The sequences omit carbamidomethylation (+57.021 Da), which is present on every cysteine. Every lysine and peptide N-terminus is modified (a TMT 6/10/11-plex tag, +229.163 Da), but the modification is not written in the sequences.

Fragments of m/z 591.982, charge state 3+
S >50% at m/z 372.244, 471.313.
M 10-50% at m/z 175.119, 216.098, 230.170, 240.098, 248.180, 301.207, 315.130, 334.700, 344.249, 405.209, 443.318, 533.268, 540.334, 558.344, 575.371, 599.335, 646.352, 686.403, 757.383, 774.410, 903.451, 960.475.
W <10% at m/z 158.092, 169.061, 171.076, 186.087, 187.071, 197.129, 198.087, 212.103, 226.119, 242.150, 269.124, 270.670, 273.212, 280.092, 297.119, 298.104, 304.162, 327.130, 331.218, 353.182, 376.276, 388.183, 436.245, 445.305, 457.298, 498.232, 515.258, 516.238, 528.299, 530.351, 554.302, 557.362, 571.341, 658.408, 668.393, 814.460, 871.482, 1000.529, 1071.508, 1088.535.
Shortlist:
1. AAVSQQGEQLQTER - 99%
Mods: only the fixed ones; Organism: Homo sapiens; Order not shown by the fragments: none
Labelled peaks:
mz,ion
175.119,y1
304.162,y2
405.209,y3
533.268,y4
646.352,y5
774.410,y6
903.451,y7
960.475,y8
1088.535,y9
301.207,b1
372.244,b2
471.313,b3
558.344,b4
686.403,b5
814.460,b6
871.482,b7
1000.529,b8
158.092,y1-NH3
388.183,y3-NH3
515.258,y4-H2O
516.238,y4-NH3
757.383,y6-NH3
1071.508,y9-NH3
540.334,b4-H2O
668.393,b5-H2O
273.212,a1
344.249,a2
443.318,a3
530.351,a4
658.408,a5
169.061,int GE-H2O
186.087,int QG
187.071,int GE
198.087,int SQ-H2O
216.098,int SQ
242.150,int QL
297.119,int QGE-H2O
315.130,int QGE
230.170,cleaved tag

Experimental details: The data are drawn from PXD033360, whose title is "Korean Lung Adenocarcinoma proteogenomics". Sample: Homo sapiens. Recorded for this sample: material: lung tissue; clinical group: never-smoker lung adenocarcinoma without EGFR or ALK alteration; extract: tryptic peptides, high-pH reversed-phase fraction, global proteome; fraction: 18. Enzyme used for proteolysis: trypsin. Recorded with HCD fragmentation (instrument: Q Exactive).